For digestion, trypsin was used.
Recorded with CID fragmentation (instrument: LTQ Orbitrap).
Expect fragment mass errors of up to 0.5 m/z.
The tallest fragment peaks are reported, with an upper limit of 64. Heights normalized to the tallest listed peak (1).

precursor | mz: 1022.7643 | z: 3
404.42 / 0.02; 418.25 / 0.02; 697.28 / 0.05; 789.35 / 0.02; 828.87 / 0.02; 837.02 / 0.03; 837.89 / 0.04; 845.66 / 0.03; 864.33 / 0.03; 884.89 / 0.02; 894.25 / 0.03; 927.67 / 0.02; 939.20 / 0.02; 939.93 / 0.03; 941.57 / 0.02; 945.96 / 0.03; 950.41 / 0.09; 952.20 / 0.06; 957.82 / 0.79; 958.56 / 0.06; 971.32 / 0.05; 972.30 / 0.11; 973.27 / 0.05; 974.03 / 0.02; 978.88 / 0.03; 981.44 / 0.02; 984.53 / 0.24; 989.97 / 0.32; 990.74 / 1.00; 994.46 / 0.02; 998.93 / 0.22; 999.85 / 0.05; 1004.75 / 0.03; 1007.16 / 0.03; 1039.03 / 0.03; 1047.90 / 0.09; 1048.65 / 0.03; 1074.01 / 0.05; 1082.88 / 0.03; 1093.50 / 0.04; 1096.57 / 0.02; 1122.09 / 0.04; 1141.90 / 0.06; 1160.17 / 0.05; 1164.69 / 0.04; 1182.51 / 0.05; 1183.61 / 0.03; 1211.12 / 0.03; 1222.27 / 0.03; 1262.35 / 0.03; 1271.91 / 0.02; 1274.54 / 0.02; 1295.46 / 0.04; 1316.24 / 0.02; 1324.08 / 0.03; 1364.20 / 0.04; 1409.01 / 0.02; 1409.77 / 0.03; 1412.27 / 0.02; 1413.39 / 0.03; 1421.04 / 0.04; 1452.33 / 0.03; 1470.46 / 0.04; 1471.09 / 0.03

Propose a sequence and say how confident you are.
KISVSDLNDPIILS(ph)S(ph)DDDDDDDDRTK
Match confidence: 90%
Also possible: none in contention

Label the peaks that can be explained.
mz,ion
404.42,y3
864.33,y7
1047.90,y17++
972.30,b9
1182.51,b11
1274.54,b22++
697.28,y12-H3PO4++
950.41,y16-H3PO4++
998.93,y17-H3PO4++
1364.20,y24-H3PO4++
1164.69,b11-H2O
989.97,p-H3PO4+++
973.27,b9 isotope
1183.61,b11 isotope